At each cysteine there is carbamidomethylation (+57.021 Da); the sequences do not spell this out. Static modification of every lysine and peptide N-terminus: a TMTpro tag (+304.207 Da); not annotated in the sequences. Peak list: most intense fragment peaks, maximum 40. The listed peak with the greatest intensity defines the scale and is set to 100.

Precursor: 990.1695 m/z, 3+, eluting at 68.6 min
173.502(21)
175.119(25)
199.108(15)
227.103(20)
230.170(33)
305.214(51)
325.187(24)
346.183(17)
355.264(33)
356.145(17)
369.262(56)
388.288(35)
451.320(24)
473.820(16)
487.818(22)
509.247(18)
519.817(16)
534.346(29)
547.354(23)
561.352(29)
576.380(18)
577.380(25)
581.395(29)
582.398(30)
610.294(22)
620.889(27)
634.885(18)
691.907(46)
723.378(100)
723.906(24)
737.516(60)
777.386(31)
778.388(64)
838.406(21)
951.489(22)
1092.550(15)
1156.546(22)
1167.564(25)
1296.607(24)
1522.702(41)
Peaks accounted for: 175.119 = y(1) | 305.214 = cleaved tag | 346.183 = y(3) | 356.145 = internal PEE | 369.262 = b(1)++ | 509.247 = y(4) | 519.817 = b(4)++ | 610.294 = y(5) | 723.378 = y(6) | 723.906 = b(7)++ | 737.516 = b(1) | 838.406 = y(7) | 951.489 = y(8) | 1167.564 = y(10) | 1296.607 = y(11) | 1522.702 = y(13)
Proposed sequence: KPGM(+15.99)FFNPEESELDLTYGNR (99%)
Formula: C120[13C]14H204N28[15N]4O41S | Theoretical neutral mass: 2967.4934 Da | Intensity explained: 45% | Backbone bonds with an ion: 12 of 19 | Protein match: Glucose-6-phosphate 1-dehydrogenase (G6pdx, P05370) | Observed mass: 2967.487 Da | Order not shown by the fragments: P2-M4, F5-N7, P8-E9, S11-E12, G18-N19

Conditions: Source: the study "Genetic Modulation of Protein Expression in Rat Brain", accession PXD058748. Species of origin: Rattus norvegicus. Recorded for this sample: material: whole brain. Proteins were digested with trypsin. MS2 spectra: HCD, acquired on Orbitrap Fusion.